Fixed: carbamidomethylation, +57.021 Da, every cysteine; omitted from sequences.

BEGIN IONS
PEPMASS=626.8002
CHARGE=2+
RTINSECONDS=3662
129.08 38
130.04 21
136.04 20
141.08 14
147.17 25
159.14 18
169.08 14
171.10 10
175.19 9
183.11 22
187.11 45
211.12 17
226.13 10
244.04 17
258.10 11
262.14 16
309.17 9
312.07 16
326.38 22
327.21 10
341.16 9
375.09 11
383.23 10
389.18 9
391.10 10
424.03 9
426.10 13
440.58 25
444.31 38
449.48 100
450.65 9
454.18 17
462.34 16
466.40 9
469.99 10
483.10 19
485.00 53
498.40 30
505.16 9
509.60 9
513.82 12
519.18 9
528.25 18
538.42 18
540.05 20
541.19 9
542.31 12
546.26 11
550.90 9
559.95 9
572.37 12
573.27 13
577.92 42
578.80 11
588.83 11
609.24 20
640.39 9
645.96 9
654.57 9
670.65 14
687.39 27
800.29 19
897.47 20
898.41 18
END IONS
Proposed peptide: ADAPIDKS[+79.9663]IDK (confident, 99%)
Formula: C50H86N13O22P; Cleavages seen: 6 of 10; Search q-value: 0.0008; Taxon: Saccharomyces cerevisiae; Observed mass: 1251.586 Da
Annotated peaks:
mz,ion
147.17,y_1+
262.14,y_2+
375.09,y_3+
542.31,y_4+
498.40,y_8++
187.11,b_2+
258.10,b_3+
129.08,y_1-H2O+
444.31,y_4-H3PO4+
572.37,y_5-H3PO4+
687.39,y_6-H3PO4+
897.47,y_8-H3PO4+
449.48,y_8-H3PO4++
485.00,y_9-H3PO4++
169.08,b_2-H2O+
159.14,a_2+
577.92,p-H3PO4++

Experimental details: In terms of species, the sample is from Saccharomyces cerevisiae. Protease for the digest: trypsin. MS instrument: Orbitrap Fusion Lumos. Fragments were measured at unit resolution, so match them within 0.5 m/z.